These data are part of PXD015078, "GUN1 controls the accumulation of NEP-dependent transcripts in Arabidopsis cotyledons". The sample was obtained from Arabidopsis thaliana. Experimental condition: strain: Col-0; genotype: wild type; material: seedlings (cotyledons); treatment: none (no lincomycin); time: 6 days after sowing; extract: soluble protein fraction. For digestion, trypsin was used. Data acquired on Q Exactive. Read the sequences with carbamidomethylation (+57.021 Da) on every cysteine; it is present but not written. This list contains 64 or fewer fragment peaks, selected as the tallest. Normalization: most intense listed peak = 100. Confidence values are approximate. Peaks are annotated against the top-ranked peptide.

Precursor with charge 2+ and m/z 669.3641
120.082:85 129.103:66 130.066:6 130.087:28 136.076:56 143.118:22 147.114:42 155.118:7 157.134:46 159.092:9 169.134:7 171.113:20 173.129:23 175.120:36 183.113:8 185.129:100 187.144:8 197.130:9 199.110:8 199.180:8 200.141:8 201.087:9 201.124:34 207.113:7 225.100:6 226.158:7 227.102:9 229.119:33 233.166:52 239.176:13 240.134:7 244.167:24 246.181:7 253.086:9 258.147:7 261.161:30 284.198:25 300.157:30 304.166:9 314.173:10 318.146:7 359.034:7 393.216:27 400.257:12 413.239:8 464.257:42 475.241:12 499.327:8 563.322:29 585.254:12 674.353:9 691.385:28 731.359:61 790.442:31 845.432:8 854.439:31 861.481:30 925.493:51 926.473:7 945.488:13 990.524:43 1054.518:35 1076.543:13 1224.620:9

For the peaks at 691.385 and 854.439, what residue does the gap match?
The gap amounts to 163.054; the matching residue is tyrosine (Y) at residue mass 163.063.

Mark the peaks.
b2 185.13; y1-H2O 129.10; immonium Y 136.08; y8 925.49; a2 157.13; y9-CH4SO 990.52; y4 464.26; y1 147.11; y9 1054.52; y7 854.44; y7-CH4SO 790.44; int AVE 300.16; y8-CH4SO 861.48; y5 563.32; y1-NH3 130.09; y6 691.39; y3 393.22; b3 284.20; b9 945.49; y4-CH4SO 400.26; y6-NH3 674.35; y11 1224.62; y5-CH4SO 499.33; b4 413.24; int VAM[+15.9949] 318.15; y2 246.18

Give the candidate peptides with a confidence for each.
1. LAVEAYQVAM[+15.9949]VK, secure

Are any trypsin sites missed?
There are none.

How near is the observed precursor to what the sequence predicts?
m/z calculated: 669.3603. Resulting error: +5.7 ppm.

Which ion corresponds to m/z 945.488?
The annotation at m/z 945.488 is b9, which stands for the first 9 residues (LAVEAYQVA), charge 1+.

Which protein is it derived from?
Adenine nucleotide alpha hydrolases-like superfamily protein (RD2, Q94II5), residues 101 to 112; it is shared, with other genes numbering 2.